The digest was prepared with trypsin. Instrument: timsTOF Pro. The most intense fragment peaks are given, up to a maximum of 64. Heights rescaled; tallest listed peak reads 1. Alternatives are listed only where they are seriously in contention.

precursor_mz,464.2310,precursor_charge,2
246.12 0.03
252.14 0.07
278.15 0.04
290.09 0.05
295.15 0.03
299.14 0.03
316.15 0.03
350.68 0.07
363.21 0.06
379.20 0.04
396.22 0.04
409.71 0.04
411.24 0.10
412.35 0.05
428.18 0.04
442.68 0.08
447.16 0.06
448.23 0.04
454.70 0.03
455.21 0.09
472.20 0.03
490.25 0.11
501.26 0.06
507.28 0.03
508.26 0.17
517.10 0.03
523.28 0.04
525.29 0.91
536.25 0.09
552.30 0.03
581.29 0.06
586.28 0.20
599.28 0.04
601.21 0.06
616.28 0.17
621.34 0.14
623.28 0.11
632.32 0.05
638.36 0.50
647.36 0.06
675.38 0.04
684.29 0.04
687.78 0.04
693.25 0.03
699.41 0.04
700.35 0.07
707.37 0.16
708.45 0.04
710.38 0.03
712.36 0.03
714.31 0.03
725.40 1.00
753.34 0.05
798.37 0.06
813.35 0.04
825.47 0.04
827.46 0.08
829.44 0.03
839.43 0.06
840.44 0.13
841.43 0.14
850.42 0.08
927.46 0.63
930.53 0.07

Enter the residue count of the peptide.
Peptide length = 8 residues.

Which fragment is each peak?
y3 at 411.24, y4 at 525.29, y5 at 638.36, y6 at 725.40, y6(2+) at 363.21, y7 at 840.44, b3 at 290.09, b6 at 616.28, b7 at 753.34, y2-NH3 at 295.15, y4-NH3 at 508.26, y5-NH3 at 621.34, b6-NH3 at 599.28, p at 927.46, DSL internal at 316.15

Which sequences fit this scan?
  SDSLNVHR - 99%

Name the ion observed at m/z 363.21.
The annotation at m/z 363.21 is y6(2+), which stands for the last 6 residues (SLNVHR), charge 2+.

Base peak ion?
The ion y6 gives the peak at m/z 725.40; it corresponds to the last 6 residues (SLNVHR), charge 1+.

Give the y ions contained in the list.
y3, y4, y5, y6 and y7.

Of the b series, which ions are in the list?
b3, b6 and b7.